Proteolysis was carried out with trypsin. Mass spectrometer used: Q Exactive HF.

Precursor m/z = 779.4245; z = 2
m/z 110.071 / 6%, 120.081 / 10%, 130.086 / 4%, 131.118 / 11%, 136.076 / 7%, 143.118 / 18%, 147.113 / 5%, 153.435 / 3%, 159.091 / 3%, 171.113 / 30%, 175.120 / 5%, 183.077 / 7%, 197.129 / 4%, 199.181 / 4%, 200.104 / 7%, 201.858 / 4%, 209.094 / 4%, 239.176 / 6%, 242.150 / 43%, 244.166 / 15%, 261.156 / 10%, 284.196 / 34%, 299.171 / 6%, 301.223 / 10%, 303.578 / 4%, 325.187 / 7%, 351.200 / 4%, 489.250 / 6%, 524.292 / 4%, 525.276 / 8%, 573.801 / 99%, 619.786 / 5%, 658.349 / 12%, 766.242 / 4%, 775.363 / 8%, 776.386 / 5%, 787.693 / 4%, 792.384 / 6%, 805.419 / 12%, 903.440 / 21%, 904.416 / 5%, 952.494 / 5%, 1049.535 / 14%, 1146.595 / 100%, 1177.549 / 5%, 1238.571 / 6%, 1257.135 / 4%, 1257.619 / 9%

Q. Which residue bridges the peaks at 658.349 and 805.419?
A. The distance between the peaks is 147.070, which fits the residue mass of phenylalanine (F), 147.068.

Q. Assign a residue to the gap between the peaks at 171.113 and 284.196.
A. The match is leucine or isoleucine (L/I): gap 113.083, residue mass 113.084.

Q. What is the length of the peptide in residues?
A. 14 residues long.

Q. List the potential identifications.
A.
1) GILQPPFFSAQQPK (99%)

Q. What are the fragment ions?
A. y10 at 1146.595 | y10²⁺ at 573.801 | internal LQ at 242.150 | b3 at 284.196 | b2 at 171.113 | a2 at 143.118 | y2 at 244.166 | y9 at 1049.535 | y6 at 658.349 | y7 at 805.419 | immonium F at 120.081 | y11-NH3 at 1257.619 | y9²⁺ at 525.276 | internal AQ at 200.104 | internal PPFF at 489.250 | y1 at 147.113 | y8 at 952.494 | y1-NH3 at 130.086

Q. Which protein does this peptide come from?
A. Neprilysin (MME, E1BPL8), residues 558 to 571.

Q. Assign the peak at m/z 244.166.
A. That peak, m/z 244.166, is y2: the last 2 residues (PK), charge 1+.

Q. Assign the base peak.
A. Ion y10 is the peak at m/z 1146.595: the last 10 residues (PPFFSAQQPK), charge 1+.

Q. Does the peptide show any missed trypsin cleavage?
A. No, none.